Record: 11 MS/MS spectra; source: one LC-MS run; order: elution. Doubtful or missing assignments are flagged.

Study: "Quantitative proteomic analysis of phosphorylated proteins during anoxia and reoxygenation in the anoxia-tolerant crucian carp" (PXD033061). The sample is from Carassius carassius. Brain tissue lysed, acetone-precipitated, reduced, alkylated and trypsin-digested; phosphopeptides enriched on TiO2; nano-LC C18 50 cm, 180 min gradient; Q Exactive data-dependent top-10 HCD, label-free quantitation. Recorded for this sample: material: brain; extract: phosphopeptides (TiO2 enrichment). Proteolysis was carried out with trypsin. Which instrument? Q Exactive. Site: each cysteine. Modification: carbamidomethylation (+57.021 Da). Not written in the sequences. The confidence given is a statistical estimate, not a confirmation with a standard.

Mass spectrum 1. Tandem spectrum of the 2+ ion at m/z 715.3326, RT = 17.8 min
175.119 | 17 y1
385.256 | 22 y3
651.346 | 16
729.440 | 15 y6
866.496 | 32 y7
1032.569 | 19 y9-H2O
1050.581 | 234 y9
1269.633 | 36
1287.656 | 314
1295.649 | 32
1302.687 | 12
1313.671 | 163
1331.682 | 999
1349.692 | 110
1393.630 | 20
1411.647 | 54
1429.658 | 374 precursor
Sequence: (pyro)-QTS(ph)PSHSTRPIR 80% / (pyro)-QT(ph)SPSHSTRPIR 10%

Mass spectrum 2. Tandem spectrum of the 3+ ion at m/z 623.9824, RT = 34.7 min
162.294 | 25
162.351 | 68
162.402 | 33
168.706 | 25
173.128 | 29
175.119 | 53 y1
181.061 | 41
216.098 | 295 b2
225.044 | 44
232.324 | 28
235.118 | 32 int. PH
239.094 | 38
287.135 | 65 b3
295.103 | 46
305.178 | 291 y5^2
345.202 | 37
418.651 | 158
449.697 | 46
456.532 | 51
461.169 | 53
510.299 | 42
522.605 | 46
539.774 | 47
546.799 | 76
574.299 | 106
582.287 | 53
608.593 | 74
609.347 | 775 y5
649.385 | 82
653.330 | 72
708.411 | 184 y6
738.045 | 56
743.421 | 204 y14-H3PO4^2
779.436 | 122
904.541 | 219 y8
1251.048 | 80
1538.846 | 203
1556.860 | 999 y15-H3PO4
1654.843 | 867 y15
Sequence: SQAATRPSS(ph)PVVPHLSR 70% / SQAATRPS(ph)SPVVPHLSR 10% / SQAAT(ph)RPSSPVVPHLSR 5%

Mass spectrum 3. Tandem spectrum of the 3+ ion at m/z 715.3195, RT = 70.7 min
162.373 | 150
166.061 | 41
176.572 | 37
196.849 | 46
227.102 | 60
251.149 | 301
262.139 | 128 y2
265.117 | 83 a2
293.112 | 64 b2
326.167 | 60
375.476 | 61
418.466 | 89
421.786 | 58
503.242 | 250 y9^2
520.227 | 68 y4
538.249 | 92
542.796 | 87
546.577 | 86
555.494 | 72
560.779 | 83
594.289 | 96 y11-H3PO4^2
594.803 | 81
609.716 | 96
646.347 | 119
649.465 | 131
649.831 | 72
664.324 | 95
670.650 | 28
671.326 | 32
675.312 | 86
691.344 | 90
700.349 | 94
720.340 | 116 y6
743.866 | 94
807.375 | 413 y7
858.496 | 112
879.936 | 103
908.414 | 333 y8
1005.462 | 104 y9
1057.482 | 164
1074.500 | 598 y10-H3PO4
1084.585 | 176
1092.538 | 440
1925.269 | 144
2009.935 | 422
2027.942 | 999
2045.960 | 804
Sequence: EYLHSAGTIS(ph)PTSSLEEDK 80% / EYLHS(ph)AGTISPTSSLEEDK 10% / EYLHSAGT(ph)ISPTSSLEEDK 10%

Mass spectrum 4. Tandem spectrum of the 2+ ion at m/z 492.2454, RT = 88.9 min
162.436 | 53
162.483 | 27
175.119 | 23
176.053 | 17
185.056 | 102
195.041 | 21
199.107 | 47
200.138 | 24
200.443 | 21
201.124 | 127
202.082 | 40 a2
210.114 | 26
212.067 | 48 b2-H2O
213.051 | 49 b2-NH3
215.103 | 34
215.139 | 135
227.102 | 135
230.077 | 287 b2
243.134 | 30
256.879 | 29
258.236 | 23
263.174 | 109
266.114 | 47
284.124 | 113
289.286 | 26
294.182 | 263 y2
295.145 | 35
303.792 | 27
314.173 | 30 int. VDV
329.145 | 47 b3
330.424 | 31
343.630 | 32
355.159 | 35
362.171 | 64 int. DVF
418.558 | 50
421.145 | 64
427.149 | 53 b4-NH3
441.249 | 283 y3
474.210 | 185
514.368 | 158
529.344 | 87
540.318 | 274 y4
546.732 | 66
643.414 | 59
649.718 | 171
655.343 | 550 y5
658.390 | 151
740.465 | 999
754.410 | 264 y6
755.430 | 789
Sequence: DNVDVFFK 99%
Modifications: none; Theoretical neutral mass: 982.4760 Da; Share of listed intensity explained: 35%; Cleavages seen: 5 of 7

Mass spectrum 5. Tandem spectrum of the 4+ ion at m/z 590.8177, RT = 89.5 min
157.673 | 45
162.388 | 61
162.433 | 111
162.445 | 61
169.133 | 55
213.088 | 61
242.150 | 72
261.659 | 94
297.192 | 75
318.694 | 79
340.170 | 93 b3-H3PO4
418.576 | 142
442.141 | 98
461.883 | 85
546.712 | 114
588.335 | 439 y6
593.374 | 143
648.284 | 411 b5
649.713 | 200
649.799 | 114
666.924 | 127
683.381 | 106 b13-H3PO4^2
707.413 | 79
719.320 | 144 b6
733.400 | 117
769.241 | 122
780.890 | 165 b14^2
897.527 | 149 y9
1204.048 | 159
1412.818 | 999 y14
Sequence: RNS(ph)PIAQTPPAHLPVIPGVTSK 90%
Modifications: phosphorylation on S3; Theoretical neutral mass: 2359.2413 Da; Share of listed intensity explained: 53%; Cleavages seen: 6 of 21

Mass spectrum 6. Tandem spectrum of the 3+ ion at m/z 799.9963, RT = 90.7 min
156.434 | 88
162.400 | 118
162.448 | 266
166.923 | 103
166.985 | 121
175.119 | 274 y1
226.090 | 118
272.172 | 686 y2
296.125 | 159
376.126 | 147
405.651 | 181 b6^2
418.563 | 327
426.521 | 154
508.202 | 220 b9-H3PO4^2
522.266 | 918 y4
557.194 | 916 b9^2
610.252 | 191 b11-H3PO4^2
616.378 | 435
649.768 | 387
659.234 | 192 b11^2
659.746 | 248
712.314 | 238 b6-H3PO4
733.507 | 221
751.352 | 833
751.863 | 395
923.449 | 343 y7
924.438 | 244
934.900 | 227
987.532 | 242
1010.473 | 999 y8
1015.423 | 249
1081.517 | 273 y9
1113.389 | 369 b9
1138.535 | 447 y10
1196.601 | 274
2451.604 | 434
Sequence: RSHS(ph)FDMGDFGASQCLSYPR 45% / RS(ph)HSFDMGDFGASQCLSYPR 45%

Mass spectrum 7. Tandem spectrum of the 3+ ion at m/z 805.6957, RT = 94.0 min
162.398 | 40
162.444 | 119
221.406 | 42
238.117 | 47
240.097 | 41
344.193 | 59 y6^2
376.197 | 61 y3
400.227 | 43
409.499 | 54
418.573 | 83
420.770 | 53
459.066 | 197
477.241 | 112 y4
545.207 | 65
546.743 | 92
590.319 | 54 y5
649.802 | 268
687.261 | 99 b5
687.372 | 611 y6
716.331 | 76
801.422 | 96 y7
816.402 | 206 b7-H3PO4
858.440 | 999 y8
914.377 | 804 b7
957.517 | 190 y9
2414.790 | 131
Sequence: TRS(ph)FDNLPSACEVGNPLTSNR 60% / T(ph)RSFDNLPSACEVGNPLTSNR 30%

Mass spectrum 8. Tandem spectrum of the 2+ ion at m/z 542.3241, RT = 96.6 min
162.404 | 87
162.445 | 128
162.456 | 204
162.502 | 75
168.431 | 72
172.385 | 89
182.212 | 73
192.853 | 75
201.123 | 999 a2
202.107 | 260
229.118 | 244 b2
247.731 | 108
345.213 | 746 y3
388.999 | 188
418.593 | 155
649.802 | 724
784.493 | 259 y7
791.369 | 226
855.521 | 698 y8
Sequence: DIANVLLPTK 90%
Modifications: none; Theoretical neutral mass: 1082.6336 Da; Share of listed intensity explained: 54%; Cleavages seen: 3 of 9

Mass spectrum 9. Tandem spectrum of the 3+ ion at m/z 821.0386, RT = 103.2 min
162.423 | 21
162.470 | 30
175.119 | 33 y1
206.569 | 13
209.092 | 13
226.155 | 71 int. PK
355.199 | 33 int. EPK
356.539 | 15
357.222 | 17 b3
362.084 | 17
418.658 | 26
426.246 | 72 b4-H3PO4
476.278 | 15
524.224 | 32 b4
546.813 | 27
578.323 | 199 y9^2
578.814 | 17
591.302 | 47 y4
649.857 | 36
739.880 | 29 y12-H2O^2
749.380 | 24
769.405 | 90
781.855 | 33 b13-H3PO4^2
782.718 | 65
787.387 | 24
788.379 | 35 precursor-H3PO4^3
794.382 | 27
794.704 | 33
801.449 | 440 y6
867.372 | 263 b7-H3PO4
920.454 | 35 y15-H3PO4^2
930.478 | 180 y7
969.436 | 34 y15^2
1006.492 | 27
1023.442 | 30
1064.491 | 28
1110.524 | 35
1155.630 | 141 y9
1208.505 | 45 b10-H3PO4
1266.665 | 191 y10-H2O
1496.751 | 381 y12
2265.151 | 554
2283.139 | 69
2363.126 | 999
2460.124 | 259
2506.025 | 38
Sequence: TVRS(ph)PYT(ph)PDEPKEPIWVMR 85%
Modifications: phosphorylation on S4 and phosphorylation on T7; Theoretical neutral mass: 2460.0950 Da; Share of listed intensity explained: 48%; Cleavages seen: 8 of 18

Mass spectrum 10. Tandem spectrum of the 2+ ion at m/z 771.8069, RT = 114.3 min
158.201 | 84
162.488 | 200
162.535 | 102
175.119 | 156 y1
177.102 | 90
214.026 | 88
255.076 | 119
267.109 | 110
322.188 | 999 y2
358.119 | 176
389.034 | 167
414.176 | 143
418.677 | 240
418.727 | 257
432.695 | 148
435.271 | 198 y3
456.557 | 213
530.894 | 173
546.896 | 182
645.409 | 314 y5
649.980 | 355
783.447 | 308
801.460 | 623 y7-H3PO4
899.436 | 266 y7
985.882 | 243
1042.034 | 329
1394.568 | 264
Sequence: S(ph)TSCQSS(ph)PLIFR 30% / STS(ph)CQSS(ph)PLIFR 25% / ST(ph)SCQSS(ph)PLIFR 25%

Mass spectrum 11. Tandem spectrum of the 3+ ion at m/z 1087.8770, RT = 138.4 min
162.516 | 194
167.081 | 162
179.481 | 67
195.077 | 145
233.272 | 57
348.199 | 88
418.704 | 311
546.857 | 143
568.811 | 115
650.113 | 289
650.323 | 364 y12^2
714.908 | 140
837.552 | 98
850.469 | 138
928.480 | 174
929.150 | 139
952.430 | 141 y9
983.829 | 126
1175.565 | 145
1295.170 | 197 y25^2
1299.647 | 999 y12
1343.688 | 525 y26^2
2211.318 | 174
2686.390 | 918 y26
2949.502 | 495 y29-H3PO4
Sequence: TLPS(ph)PPPDEAPVPIVTSAIPHIYSSPGASQR 50% / T(ph)LPSPPPDEAPVPIVTSAIPHIYSSPGASQR 10%